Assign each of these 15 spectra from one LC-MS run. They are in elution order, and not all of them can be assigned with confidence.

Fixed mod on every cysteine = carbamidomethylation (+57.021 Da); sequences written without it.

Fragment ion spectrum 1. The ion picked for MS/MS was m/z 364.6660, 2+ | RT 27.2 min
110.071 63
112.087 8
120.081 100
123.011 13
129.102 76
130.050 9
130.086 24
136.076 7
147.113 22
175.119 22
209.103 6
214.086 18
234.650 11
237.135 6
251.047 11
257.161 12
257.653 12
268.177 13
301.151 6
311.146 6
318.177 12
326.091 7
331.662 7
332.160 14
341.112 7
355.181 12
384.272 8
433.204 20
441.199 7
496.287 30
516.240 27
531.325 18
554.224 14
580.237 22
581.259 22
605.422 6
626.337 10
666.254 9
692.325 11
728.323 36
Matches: unidentified

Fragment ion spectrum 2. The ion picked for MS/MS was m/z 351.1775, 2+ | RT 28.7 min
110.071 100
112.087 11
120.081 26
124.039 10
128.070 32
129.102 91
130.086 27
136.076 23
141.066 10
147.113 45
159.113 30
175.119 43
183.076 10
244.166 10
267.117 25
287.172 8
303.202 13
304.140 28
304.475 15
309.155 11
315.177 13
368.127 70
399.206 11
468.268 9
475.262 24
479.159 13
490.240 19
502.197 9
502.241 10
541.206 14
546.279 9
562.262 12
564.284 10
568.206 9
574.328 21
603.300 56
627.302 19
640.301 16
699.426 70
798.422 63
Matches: none found

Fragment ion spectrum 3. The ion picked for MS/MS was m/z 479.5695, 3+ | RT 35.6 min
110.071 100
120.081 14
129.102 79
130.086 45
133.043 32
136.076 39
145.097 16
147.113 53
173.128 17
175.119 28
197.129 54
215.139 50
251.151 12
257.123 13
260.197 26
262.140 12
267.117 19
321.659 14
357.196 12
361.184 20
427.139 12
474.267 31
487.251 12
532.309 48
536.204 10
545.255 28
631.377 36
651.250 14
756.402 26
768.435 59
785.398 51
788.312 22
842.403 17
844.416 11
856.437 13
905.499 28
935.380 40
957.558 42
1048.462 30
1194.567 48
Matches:
#1 ELCEHHVSGQLK - 99%
Molecular formula: C60H97N19O20S | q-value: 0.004
Fragment annotation: y1 (147.113); y2 (260.197); y5 (532.309); y6 (631.377); y7 (768.435); y8 (905.499); y10 (1194.567); y1-H2O (129.102); y1-NH3 (130.086); b5-H2O (651.250); b6-H2O (788.312); a2 (215.139); int CEH (427.139); immonium H (110.071); immonium C(cam) (133.043)

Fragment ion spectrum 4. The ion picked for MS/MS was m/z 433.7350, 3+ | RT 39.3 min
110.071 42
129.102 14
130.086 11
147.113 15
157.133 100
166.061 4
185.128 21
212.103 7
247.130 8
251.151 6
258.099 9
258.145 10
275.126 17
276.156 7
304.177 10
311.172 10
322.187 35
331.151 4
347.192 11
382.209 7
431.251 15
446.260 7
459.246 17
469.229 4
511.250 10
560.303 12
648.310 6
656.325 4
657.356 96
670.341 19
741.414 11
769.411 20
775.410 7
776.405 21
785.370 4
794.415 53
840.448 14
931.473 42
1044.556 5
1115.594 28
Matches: unidentified

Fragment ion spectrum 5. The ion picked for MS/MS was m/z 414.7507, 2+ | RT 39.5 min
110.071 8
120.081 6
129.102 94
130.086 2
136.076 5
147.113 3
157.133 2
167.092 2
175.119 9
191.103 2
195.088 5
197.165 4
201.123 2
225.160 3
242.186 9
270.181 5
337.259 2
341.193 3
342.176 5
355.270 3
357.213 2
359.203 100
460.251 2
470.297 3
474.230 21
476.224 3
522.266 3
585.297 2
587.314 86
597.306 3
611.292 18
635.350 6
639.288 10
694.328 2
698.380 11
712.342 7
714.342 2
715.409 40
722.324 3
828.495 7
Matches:
#1 LKLDPSR - 90%
Molecular formula: C36H65N11O11 | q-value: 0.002
Fragment annotation: y1 (175.119); y3 (359.203); y4 (474.230); y5 (587.314); y6 (715.409); b2 (242.186); b3 (355.270); b4 (470.297); y3-H2O (341.193); y3-NH3 (342.176); y6-NH3 (698.380); b2-NH3 (225.160); b3-H2O (337.259); prec (828.495); int KLD (357.213)

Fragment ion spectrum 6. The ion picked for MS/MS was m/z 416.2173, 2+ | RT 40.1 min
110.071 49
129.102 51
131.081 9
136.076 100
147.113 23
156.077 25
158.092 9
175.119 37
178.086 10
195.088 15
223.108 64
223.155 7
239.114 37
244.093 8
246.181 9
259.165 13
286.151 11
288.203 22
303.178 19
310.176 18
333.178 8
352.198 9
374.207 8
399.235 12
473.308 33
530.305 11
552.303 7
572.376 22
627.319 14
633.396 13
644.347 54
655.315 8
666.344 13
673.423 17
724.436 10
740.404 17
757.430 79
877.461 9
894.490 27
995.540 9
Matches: none found

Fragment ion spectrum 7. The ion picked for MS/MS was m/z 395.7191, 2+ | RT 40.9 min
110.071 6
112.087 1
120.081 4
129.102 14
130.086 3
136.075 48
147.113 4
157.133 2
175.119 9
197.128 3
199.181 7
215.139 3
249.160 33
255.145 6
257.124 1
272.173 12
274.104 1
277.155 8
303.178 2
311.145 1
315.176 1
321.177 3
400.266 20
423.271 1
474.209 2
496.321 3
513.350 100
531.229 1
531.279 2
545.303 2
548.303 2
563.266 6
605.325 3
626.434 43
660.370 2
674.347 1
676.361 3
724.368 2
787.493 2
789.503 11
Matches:
#1 ELNLSSK - 30%
#2 something else - 70%
Fragment annotation: y1 (147.113); y3 (321.177); y5 (548.303); y1-H2O (129.102); y1-NH3 (130.086); y5-NH3 (531.279); a2 (215.139)

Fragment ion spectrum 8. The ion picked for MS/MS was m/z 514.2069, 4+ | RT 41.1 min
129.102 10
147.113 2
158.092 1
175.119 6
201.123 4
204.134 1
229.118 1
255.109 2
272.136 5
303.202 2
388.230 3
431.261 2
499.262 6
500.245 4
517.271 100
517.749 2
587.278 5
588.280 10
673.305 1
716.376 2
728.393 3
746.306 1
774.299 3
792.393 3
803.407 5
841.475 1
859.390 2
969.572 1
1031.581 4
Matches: none found

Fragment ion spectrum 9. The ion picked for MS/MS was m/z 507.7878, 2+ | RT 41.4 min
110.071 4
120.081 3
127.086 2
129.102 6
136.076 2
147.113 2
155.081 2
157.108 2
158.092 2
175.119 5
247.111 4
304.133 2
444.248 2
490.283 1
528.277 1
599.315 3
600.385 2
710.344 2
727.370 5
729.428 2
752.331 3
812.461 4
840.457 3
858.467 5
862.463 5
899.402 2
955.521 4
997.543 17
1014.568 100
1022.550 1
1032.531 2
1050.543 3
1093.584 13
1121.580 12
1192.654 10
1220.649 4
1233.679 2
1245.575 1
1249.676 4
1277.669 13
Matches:
#1 REVDNIIR - 80%
#2 something else - 20%
Fragment annotation: y1 (175.119); y6 (729.428); y7 (858.467); b6 (727.370); b7 (840.457); y1-H2O (157.108); y1-NH3 (158.092); b6-NH3 (710.344); a7 (812.461); prec (1014.568)

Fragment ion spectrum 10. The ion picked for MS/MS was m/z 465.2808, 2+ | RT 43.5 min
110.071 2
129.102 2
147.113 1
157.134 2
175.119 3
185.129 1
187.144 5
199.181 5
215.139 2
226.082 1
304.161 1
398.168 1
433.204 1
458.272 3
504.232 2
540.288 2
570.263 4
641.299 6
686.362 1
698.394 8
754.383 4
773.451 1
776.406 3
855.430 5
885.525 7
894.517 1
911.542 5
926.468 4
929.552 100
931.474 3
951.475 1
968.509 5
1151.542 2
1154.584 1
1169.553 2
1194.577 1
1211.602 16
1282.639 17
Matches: no peptide assigned
A peptide near this m/z would explain some peaks: LIENATIAHEER (3+, m/z 465.91): y1 (175.119); y2 (304.161); y3 (433.204); y4 (570.263); y5 (641.299); y6 (754.383); y7 (855.430); y8 (926.468); y10 (1169.553); y11 (1282.639)

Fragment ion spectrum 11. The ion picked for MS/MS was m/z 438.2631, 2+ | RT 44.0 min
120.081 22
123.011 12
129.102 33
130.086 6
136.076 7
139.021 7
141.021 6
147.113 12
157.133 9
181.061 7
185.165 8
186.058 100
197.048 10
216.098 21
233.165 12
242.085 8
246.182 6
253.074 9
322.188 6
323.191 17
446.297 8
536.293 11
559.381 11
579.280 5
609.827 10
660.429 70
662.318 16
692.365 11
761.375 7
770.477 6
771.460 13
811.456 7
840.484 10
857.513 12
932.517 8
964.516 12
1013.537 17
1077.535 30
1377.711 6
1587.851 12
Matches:
#1 SQTLTVVK - 95%
Molecular formula: C38H70N10O13 | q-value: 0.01
Fragment annotation: y1 (147.113); y2 (246.182); y4 (446.297); y5 (559.381); y6 (660.429); b2 (216.098); y1-H2O (129.102); y1-NH3 (130.086); y7-H2O (770.477); y7-NH3 (771.460)

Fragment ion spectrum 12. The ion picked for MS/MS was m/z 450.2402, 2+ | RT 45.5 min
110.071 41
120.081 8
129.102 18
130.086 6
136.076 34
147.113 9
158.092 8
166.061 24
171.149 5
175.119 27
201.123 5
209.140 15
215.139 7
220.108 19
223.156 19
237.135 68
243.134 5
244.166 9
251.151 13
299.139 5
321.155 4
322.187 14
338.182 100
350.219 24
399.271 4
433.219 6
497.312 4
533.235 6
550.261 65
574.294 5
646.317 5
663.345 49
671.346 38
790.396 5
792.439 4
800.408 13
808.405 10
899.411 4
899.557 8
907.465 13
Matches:
#1 VHIPDYR - 85%
#2 something else - 15%
Molecular formula: C41H62N12O11 | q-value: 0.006
Fragment annotation: y1 (175.119); y2 (338.182); y4 (550.261); y5 (663.345); y6 (800.408); b2 (237.135); b3 (350.219); y1-NH3 (158.092); y2-NH3 (321.155); y4-NH3 (533.235); y5-NH3 (646.317); a2 (209.140); int HI-CO (223.156); int HI (251.151); immonium H (110.071); immonium Y (136.076)

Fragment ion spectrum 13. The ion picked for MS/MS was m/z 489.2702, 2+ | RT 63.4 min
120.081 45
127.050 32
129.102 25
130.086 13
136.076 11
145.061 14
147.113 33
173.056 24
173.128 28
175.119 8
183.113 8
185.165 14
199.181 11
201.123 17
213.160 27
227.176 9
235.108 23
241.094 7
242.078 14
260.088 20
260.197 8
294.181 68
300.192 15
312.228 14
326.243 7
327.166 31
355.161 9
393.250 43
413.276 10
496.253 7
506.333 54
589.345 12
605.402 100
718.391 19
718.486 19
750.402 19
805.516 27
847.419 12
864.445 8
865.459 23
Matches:
#1 LNFEDVLK - 85%
#2 something else - 15%
Molecular formula: C45H72N10O14 | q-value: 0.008
Fragment annotation: y1 (147.113); y2 (260.197); y6 (750.402); y7 (864.445); y1-H2O (129.102); y1-NH3 (130.086); y7-NH3 (847.419); immonium F (120.081)

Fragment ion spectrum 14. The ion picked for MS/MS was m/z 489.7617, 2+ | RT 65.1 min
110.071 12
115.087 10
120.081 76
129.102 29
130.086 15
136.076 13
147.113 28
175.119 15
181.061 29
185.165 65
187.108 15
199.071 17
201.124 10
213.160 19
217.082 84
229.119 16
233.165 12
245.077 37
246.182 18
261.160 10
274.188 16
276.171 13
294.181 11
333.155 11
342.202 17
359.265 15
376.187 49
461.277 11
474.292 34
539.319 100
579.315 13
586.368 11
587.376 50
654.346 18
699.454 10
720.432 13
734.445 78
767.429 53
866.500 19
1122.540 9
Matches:
#1 DEFLDLVK - 98%
Molecular formula: C45H71N9O15 | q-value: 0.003
Fragment annotation: y1 (147.113); y2 (246.182); y3 (359.265); y4 (474.292); y5 (587.376); y6 (734.445); b2 (245.077); y1-H2O (129.102); y1-NH3 (130.086); a2 (217.082); int LV-CO (185.165); int LD-CO (201.124); int LV (213.160); int LD (229.119); int FL-CO (233.165); int FL (261.160); int LDL (342.202); int FLD (376.187); immonium F (120.081)

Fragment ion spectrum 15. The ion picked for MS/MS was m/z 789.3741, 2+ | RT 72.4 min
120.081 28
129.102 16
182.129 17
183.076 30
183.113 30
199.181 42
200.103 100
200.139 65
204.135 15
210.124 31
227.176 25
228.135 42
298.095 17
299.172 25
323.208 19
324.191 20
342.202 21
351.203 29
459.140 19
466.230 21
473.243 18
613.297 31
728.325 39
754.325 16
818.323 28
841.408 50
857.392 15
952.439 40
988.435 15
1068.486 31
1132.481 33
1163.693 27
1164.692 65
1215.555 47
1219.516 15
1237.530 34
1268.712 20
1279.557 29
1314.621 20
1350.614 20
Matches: no confident match

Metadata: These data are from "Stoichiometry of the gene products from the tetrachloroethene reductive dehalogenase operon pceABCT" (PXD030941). The digest was prepared with trypsin. Recorded on Orbitrap Exploris 480.